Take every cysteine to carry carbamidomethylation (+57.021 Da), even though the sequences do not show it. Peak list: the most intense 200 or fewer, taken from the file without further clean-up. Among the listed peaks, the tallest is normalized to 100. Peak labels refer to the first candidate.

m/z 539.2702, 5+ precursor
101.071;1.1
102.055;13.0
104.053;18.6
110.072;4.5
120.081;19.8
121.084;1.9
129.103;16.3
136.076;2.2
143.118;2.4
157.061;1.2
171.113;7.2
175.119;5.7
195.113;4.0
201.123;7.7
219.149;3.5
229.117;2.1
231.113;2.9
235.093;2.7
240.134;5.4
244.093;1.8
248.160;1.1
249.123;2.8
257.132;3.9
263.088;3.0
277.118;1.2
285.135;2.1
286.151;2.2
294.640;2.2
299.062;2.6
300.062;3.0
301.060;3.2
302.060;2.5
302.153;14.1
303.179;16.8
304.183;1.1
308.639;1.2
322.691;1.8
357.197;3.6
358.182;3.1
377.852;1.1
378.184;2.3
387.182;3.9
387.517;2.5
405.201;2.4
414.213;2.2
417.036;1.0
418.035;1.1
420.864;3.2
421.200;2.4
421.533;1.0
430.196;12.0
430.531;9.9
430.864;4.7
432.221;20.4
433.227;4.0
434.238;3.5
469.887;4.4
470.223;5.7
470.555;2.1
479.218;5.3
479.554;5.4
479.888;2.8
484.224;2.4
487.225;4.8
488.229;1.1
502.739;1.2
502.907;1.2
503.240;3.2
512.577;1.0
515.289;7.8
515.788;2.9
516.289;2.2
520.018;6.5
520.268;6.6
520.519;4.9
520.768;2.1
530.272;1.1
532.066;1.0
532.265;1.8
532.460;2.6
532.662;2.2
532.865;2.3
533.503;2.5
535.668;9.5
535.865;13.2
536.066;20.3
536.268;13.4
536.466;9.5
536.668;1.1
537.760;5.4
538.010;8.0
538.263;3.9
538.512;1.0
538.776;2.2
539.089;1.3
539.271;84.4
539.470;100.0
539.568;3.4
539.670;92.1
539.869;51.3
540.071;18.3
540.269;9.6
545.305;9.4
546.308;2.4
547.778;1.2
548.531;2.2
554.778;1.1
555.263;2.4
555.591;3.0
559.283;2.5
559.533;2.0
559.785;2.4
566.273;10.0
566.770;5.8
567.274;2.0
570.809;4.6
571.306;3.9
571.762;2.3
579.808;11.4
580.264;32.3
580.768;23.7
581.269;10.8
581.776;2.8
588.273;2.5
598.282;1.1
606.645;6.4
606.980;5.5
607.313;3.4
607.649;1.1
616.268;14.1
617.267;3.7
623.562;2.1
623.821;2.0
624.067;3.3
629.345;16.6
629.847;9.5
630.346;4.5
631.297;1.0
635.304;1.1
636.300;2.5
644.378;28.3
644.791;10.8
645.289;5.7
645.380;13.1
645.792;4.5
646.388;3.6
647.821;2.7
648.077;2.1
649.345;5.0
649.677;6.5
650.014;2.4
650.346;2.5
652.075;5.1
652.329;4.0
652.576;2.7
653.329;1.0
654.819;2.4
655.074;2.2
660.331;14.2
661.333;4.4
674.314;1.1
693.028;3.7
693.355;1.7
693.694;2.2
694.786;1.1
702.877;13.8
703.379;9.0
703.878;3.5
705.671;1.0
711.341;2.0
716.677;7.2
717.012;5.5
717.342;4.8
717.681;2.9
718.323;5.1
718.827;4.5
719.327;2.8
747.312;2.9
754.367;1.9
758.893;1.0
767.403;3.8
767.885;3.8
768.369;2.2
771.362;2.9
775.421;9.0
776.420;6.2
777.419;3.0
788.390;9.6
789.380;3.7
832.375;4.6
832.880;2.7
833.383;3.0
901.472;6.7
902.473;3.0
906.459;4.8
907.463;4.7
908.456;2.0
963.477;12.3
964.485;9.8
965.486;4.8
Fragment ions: y1 = 175.119; y2 = 303.179; y3 = 432.221; y4 = 545.305; y5 = 660.331; y6 = 788.390; y7 = 901.472; y8 2+ = 515.289; y9 2+ = 579.808; y10 2+ = 629.345; y11 2+ = 702.877; y12 2+ = 767.403; y14 3+ = 606.645; y15 3+ = 649.345; y16 3+ = 693.028; b3 = 358.182; b4 = 487.225; b5 = 616.268; b5 2+ = 308.639; b6 = 747.312; b9 2+ = 580.264; b9 3+ = 387.182; b10 2+ = 644.791; b10 3+ = 430.196; b11 2+ = 718.323; b11 3+ = 479.218; b13 2+ = 832.375; b13 3+ = 555.263; b17 3+ = 716.677; b18 3+ = 754.367; y2-NH3 = 286.151; y6-NH3 = 771.362; y9-H2O 2+ = 570.809; y12-NH3 2+ = 758.893; b8-H2O 2+ = 502.739; b9-NH3 2+ = 571.762; a5 = 588.273; precursor-H2O 5+ = 535.668; precursor-NH3 5+ = 535.865; precursor 5+ = 539.271; int(VE-CO) = 201.123; int(VE) = 229.117; int(QD) = 244.093; int(EF-CO) = 249.123; int(EF) = 277.118; int(FH) = 285.135; imm. Q = 101.071; imm. E = 102.055; imm. M = 104.053; imm. H = 110.072; imm. F = 120.081; imm. F 13C = 121.084; y2 13C = 304.183; b9 3+ 13C = 387.517; b10 3+ 13C = 430.531; b10 3+ 13C2 = 430.864; y3 13C = 433.227; b11 3+ 13C = 479.554; b11 3+ 13C2 = 479.888; b4 13C = 488.229; y8 2+ 13C = 515.788; y8 2+ 13C2 = 516.289; precursor-NH3 5+ 13C = 536.066; precursor-NH3 5+ 13C2 = 536.268; precursor-NH3 5+ 13C3 = 536.466; precursor 5+ 13C = 539.470; precursor 5+ 13C2 = 539.670; precursor 5+ 13C3 = 539.869; y4 13C = 546.308; y9-H2O 2+ 13C = 571.306; b9 2+ 13C = 580.768; b9 2+ 13C2 = 581.269; b9 2+ 13C3 = 581.776; y14 3+ 13C = 606.980; y14 3+ 13C2 = 607.313; y14 3+ 13C3 = 607.649; b5 13C = 617.267; y10 2+ 13C = 629.847; y10 2+ 13C2 = 630.346; b10 2+ 13C = 645.289; b10 2+ 13C2 = 645.792; y15 3+ 13C = 649.677; y15 3+ 13C2 = 650.014; y15 3+ 13C3 = 650.346; y5 13C = 661.333; y11 2+ 13C = 703.379; y11 2+ 13C2 = 703.878; b17 3+ 13C = 717.012; b17 3+ 13C2 = 717.342; b17 3+ 13C3 = 717.681; b11 2+ 13C = 718.827; b11 2+ 13C2 = 719.327; b13 2+ 13C = 832.880; b13 2+ 13C2 = 833.383; y7 13C = 902.473
Putative IDs:
1. SNREEMKFHEFVEKLQDIQ(deam)QR - fairly high, 95%
Formula: C116H182N34O38S
Share of listed intensity explained: 70%
Bond coverage: 17 of 20
Protein: Hypoxia-inducible factor 1-alpha inhibitor (HIF1AN, Q9NWT6)
Observed mass: 2691.315 Da
Order taken from the database: S1-R3, F8-H9

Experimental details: The sample material stems from Homo sapiens. Recorded for this sample: strain: HEK293T; medium: DMEM with 10% fetal calf serum and 2 mM glutamine; method: Q Exactive, HCD, label-free. Proteins were cut into peptides with trypsin. Fragmentation: HCD.